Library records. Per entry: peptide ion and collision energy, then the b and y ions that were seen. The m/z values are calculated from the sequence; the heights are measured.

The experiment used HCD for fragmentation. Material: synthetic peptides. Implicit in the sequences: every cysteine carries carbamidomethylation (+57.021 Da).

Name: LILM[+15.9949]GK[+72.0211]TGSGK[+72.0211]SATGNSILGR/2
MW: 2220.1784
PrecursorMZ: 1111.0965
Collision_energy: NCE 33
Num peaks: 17
175.119 27 y1
227.175 45 b2
232.140 39 y2
340.259 31 b3
345.224 37 y3
458.309 13 y4
487.295 12 b4
545.341 13 y5
716.405 38 y7
817.453 22 y8
888.490 29 y9
975.522 72 y10
1232.659 30 y12
1319.691 18 y13
1376.713 88 y14
1477.760 100 y15
1734.898 39 y17

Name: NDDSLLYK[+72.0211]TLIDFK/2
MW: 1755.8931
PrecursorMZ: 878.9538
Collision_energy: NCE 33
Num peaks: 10
147.113 100 y1
230.077 46 b2
294.181 38 y2
345.104 20 b3
409.208 19 y3
432.136 12 b4
736.424 29 y6
936.540 16 y7
1099.603 43 y8
1212.688 16 y9

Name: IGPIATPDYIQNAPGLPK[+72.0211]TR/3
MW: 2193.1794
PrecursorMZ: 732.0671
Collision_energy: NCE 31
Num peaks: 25
171.113 3 b2
175.119 43 y1
268.166 11 b3
287.171 9 y4^2+
381.250 4 b4
420.751 41 y7^2+
452.287 7 b5
456.269 3 y8^2+
476.283 5 y3
553.334 1 b6
573.336 31 y4
577.320 5 y10^2+
650.387 3 b7
743.441 6 y6
821.433 1 y14^2+
840.494 100 y7
911.531 3 y8
928.477 11 b9
1010.541 1 b19^2+
1025.574 11 y9
1041.562 7 b10
1153.632 4 y10
1169.620 2 b11
1354.700 2 b13
1429.780 1 y12

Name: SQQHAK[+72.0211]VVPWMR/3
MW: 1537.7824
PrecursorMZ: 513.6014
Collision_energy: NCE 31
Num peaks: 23
175.119 19 y1
216.098 11 b2
241.111 1 b4^2+
295.149 27 y4^2+
306.159 5 y2
344.684 1 y5^2+
376.688 19 b6^2+
426.222 5 b7^2+
481.215 3 b4
492.239 11 y3
529.794 1 y8^2+
552.253 9 b5
589.292 100 y4
598.324 4 y9^2+
682.843 1 b11^2+
688.360 13 y5
752.369 23 b6
787.428 6 y6
851.437 20 b7
950.505 3 b8
987.544 1 y7
1058.582 4 y8
1233.637 1 b10